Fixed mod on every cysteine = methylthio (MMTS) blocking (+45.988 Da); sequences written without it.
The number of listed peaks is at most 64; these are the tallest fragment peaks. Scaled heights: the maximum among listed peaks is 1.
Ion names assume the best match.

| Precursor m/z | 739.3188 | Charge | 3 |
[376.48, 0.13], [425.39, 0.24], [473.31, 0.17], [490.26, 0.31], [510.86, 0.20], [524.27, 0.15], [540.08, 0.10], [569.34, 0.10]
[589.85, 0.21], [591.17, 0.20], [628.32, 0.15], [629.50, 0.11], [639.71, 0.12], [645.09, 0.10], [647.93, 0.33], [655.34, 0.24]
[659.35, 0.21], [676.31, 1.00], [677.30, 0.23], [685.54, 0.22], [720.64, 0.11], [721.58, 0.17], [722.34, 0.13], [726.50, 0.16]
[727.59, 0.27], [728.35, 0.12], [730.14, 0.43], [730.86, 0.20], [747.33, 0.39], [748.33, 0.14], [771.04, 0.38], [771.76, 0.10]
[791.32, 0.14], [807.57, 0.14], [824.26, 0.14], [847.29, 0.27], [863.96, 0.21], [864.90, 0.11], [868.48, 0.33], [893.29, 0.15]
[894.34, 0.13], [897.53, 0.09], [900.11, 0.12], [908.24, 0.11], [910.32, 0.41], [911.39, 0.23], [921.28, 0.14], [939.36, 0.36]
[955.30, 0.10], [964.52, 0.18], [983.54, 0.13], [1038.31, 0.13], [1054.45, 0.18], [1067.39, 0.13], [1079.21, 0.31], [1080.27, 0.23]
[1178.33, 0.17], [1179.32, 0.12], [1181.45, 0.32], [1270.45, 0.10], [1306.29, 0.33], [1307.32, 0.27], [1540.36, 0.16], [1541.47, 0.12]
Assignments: 490.26 (y4), 676.31 (y5 +W), 747.33 (y6 +A), 910.32 (y7 +Y), 1038.31 (y8 +Q), 569.34 (y9^2 +V), 685.54 (y11^2 +TM), 824.26 (y14^2 +GGY), 897.53 (y15^2 +F), 983.54 (y17^2 +GD), 847.29 (b8), 1079.21 (b10 +TM), 540.08 (b10^2), 1178.33 (b11 +V), 589.85 (b11^2), 1306.29 (b12 +Q), 771.04 (b14^2 +YA), 863.96 (b15^2 +W), 921.28 (b16^2 +N), 964.52 (b17^2 +S), 659.35 (y5-NH3), 893.29 (y7-NH3), 726.50 (b13-H2O^2), 955.30 (y16^2 or b17-H2O^2), 677.30 (y5+i), 748.33 (y6+i), 911.39 (y7+i), 1080.27 (b10+i), 1179.32 (b11+i), 1307.32 (b12+i)
Likeliest peptide: YSGDFGGYTMVQYAWNSNR (99%)
PTMs: none
Calculated mass: 2214.9429 Da
Mass error: -3.8 ppm
Matched intensity: 54%
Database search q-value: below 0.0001
Measured neutral mass: 2214.935 Da
Residues whose order the peaks leave open: Y1-S2, G3-D4, G6-Y8, T9-M10, N18-R19

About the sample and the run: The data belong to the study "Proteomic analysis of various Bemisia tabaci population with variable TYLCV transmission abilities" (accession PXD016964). Sample: Bemisia tabaci. Sample conditions: material: whole adult insects; medium: cotton seedlings. The proteins underwent trypsin digestion. What were the spectra measured on? LTQ Orbitrap Velos. Fragments were measured at unit resolution, so match them within 0.5 m/z.